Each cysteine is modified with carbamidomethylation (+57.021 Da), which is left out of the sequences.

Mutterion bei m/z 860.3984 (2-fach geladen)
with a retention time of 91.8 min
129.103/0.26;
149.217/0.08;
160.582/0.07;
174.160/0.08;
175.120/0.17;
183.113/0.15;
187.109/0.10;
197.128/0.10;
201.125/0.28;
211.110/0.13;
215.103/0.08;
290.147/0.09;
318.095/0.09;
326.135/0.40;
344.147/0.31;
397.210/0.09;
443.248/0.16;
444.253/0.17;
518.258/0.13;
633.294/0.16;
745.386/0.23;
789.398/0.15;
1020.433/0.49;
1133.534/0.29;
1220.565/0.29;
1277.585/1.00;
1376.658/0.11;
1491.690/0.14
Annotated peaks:
- 175.120: y1+
- 290.147: y2+
- 518.258: y4+
- 745.386: y6+
- 1133.534: y9+
- 1220.565: y10+
- 1277.585: y11+
- 1376.658: y12+
- 1491.690: y13+
- 344.147: b3+
- 211.110: b2-H2O+
- 326.135: b3-H2O+
- 201.125: a2+
- 187.109: internal VD-CO
- 215.103: internal VD
Potential peptides:
1) EVDVGSLCDNIEVDR | 0.99
Calculated monoisotopic mass: 1718.7781 Da
Precursor mass error: +2.4 ppm
Explained intensity: 65%
Cleavages seen: 9 of 14
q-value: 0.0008
Measured neutral mass: 1718.782 Da

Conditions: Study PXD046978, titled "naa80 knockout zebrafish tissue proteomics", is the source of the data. Sampled organism(s): Danio rerio. Conditions of this sample: material: gut; genotype: wild type. Enzyme: trypsin. MS/MS on Orbitrap Exploris 480, fragmentation by HCD.